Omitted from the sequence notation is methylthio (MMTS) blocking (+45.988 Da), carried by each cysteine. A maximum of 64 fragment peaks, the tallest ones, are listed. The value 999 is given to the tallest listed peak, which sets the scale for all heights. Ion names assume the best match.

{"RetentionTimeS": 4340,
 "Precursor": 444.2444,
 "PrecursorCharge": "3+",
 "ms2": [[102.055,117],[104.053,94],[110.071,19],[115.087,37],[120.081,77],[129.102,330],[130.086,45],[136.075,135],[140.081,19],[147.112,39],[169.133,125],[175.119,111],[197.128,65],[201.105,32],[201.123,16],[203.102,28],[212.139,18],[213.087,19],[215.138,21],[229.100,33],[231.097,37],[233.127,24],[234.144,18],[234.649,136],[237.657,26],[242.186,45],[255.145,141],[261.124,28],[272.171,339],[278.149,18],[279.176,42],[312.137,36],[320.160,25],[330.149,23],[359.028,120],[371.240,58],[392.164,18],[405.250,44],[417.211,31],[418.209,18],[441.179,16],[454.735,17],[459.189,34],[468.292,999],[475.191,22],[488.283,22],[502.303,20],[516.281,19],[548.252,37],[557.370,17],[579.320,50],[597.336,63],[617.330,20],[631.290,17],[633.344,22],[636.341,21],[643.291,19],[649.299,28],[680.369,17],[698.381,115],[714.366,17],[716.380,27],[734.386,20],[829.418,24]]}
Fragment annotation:
y(1)	175.12
y(2)	272.17
y(3)	371.24
y(4)	468.29
y(4)^2+	234.65
y(5)	597.34
y(6)	698.38
y(7)	829.42
b(2)	242.19
b(3)	405.25
b(4)	502.30
b(5)	633.34
b(6)	734.39
y(2)-NH3	255.15
y(5)-H2O	579.32
y(6)-H2O	680.37
y(8)-H2O^2+	454.74
b(6)-H2O	716.38
int. PV-CO	169.13
int. PV	197.13
int. PM-CO	201.11
int. TE-CO	203.10
int. TE-H2O	213.09
int. PM	229.10
int. TE	231.10
int. YP-CO	233.13
int. YP	261.12
int. PMT-H2O	312.14
int. PMT	330.15
int. YPM	392.16
int. PMTE	459.19
E immonium	102.06
M immonium	104.05
Y immonium	136.08
Candidate sequences:
#1 LKYPMTEPVPR (99%)
Molecular formula: C61H99N15O16S; Matched intensity: 72%; Bonds covered: 9 of 10; Protein match: Sphingoid long chain base kinase 4 (LCB4, Q12246); Residues: 484-494; Protein's organism: Saccharomyces cerevisiae; Neutral mass: 1329.711 Da; Residues whose order the peaks leave open: L1-K2

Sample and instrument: The sample analysed here came from Saccharomyces cerevisiae. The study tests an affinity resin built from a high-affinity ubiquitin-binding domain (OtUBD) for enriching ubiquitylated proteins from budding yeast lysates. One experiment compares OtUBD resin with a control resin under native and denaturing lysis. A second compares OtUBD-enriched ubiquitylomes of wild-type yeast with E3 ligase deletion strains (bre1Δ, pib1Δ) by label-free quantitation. enzyme=trypsin. The mass spectrometer used for acquisition was Q Exactive.